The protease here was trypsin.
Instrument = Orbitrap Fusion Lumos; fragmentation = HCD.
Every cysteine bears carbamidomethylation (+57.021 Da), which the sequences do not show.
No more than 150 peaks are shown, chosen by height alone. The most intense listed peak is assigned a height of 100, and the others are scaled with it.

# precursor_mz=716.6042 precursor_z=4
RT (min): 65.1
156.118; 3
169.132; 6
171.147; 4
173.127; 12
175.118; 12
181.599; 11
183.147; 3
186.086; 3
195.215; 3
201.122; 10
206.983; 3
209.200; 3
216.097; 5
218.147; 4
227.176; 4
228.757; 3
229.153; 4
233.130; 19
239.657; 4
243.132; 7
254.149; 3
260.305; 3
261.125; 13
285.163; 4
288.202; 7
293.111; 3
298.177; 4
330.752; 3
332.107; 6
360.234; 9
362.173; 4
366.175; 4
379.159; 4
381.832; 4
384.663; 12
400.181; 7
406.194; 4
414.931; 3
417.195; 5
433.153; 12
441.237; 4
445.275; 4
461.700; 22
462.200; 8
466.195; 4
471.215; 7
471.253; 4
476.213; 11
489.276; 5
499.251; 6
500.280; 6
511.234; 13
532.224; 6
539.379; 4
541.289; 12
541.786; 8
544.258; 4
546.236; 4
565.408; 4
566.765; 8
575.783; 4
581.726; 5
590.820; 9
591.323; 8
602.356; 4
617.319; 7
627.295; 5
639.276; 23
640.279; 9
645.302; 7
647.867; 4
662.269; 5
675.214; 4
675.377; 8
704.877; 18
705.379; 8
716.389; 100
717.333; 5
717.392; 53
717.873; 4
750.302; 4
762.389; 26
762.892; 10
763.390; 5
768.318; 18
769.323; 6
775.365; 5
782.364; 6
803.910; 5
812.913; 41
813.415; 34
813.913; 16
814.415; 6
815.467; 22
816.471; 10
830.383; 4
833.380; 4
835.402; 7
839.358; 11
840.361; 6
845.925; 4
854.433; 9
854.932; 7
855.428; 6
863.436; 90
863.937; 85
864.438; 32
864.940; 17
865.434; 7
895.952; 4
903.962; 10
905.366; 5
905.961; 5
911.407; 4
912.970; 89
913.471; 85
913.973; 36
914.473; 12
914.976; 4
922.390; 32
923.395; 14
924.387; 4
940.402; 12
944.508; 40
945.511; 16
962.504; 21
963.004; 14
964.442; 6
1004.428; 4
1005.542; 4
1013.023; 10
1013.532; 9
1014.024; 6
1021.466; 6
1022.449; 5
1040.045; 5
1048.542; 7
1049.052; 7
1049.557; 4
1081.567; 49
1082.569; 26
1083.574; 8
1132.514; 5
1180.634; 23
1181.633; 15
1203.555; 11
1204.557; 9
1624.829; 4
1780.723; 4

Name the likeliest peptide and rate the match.
M[Oxidation]ITNYEATVVTTDDIVHEVNLEGKR
Posterior probability: 99%

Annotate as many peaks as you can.
y1 175.118
y3 360.234
y4 489.276
y5 602.356
y7 815.467
y8 944.508
y9 1081.567
y9²⁺ 541.289
y10 1180.634
y10²⁺ 590.820
y12²⁺ 704.877
y13²⁺ 762.389
y14 1624.829
y14²⁺ 812.913
y15²⁺ 863.436
y16²⁺ 912.970
y17²⁺ 962.504
y18²⁺ 1013.023
y19²⁺ 1048.542
b2 261.125
b3 362.173
b4 476.213
b5 639.276
b6 768.318
b7 839.358
b8 940.402
y14-H2O²⁺ 803.910
y15-H2O²⁺ 854.433
y16-H2O²⁺ 903.962
b3-CH4SO 298.177
b6-H2O 750.302
b8-H2O 922.390
b9-H2O 1021.466
b9-NH3 1022.449
a2 233.130
internal-TV-CO 173.127
internal-TV 201.122
internal-TN 216.097
internal-LE 243.132
internal-YE 293.111
internal-TDD 332.107
internal-VHE 366.175
internal-TNY 379.159
internal-VTTD 417.195
internal-TTDD 433.153
y9²⁺ iso1 541.786
y10²⁺ iso1 591.323
b5 iso1 640.279
y12²⁺ iso1 705.379
y13²⁺ iso1 762.892
y13²⁺ iso2 763.390
b6 iso1 769.323
y14²⁺ iso1 813.415
y14²⁺ iso2 813.913
y14²⁺ iso3 814.415
y7 iso1 816.471
b7 iso1 840.361
y15-H2O²⁺ iso1 854.932
y15-H2O²⁺ iso2 855.428
y15²⁺ iso1 863.937
y15²⁺ iso2 864.438
y15²⁺ iso3 864.940
y16²⁺ iso1 913.471
y16²⁺ iso2 913.973
y16²⁺ iso3 914.473
b8-H2O iso1 923.395
y8 iso1 945.511
y17²⁺ iso1 963.004
y18²⁺ iso1 1013.532
y19²⁺ iso1 1049.052
y19²⁺ iso2 1049.557
y9 iso1 1082.569
y9 iso2 1083.574
y10 iso1 1181.633

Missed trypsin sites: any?
No cut occurred after K24, so the count is 1.